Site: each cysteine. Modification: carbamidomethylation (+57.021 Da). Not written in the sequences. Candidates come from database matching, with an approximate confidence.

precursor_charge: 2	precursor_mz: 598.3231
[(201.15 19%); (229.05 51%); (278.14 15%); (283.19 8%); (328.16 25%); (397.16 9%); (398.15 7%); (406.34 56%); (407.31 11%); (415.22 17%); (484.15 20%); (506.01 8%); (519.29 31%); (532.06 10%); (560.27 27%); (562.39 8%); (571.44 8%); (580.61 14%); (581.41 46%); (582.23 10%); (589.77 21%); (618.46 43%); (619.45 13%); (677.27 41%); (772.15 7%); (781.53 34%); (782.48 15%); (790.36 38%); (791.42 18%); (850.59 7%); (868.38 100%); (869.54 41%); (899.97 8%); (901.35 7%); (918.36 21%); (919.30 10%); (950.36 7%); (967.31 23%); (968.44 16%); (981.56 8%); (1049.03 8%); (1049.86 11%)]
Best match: DLVSYVLQMK
Assignment confidence: almost certain, 99%
Runners-up: -
Modified residues: none
Error: -0.2 ppm
Intensity explained: 80%
Bond coverage: 7 of 9
Residues the ladder does not order: D1-L2, M9-K10
Annotated peaks:
* 201.15 = a2
* 229.05 = b2
* 278.14 = y2
* 328.16 = b3
* 397.16 = b4-18
* 406.34 = y3
* 407.31 = y3+i
* 415.22 = b4
* 484.15 = y8^2
* 519.29 = y4
* 560.27 = b5-18
* 618.46 = y5
* 619.45 = y5+i
* 677.27 = b6
* 781.53 = y6
* 782.48 = y6+i
* 790.36 = b7
* 791.42 = b7+i
* 850.59 = y7-18
* 868.38 = y7
* 869.54 = y7+i
* 901.35 = b8-17
* 918.36 = b8
* 919.30 = b8+i
* 950.36 = y8-17
* 967.31 = y8
* 968.44 = y8+i

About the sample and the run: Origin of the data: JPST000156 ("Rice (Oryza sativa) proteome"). Sample organism: Oryza sativa. The sample: material: undifferentiated cultured cells; extract: tryptic digest. The digestion used trypsin. Spectra were acquired on LTQ Orbitrap. Fragment m/z values are accurate only to about 0.5.